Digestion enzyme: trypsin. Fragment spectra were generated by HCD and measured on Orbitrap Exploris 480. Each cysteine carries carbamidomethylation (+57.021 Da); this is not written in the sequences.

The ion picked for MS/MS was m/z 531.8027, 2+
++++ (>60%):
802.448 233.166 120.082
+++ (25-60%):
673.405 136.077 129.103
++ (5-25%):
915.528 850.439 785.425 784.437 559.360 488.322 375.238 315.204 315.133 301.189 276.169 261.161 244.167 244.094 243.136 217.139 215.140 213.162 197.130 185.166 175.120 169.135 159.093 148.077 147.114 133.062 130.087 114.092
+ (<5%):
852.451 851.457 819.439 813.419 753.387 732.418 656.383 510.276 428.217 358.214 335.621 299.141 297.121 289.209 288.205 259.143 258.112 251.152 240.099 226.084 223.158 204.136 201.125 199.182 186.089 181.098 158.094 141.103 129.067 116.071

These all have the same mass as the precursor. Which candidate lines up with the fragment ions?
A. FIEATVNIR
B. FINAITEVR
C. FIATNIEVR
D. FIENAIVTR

Select D (FIENAIVTR). Number of matched b and y ions: 6 for A, 4 for B, 4 for C and 9 for D.

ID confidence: 99%
Ions assigned:
| m/z | ion |
|---|---|
| 175.120 | y1+ |
| 276.169 | y2+ |
| 375.238 | y3+ |
| 488.322 | y4+ |
| 559.360 | y5+ |
| 673.405 | y6+ |
| 802.448 | y7+ |
| 915.528 | y8+ |
| 261.161 | b2+ |
| 158.094 | y1-NH3+ |
| 259.143 | y2-NH3+ |
| 358.214 | y3-NH3+ |
| 656.383 | y6-NH3+ |
| 784.437 | y7-H2O+ |
| 785.425 | y7-NH3+ |
| 233.166 | a2+ |
| 185.166 | int IV-CO |
| 186.089 | int NA |
| 201.125 | int VT |
| 213.162 | int IV |
| 215.140 | int IE-CO |
| 226.084 | int EN-H2O |
| 243.136 | int IE |
| 244.094 | int EN |
| 297.121 | int ENA-H2O |
| 315.133 | int ENA |
| 428.217 | int IENA |
| 120.082 | Imm-F |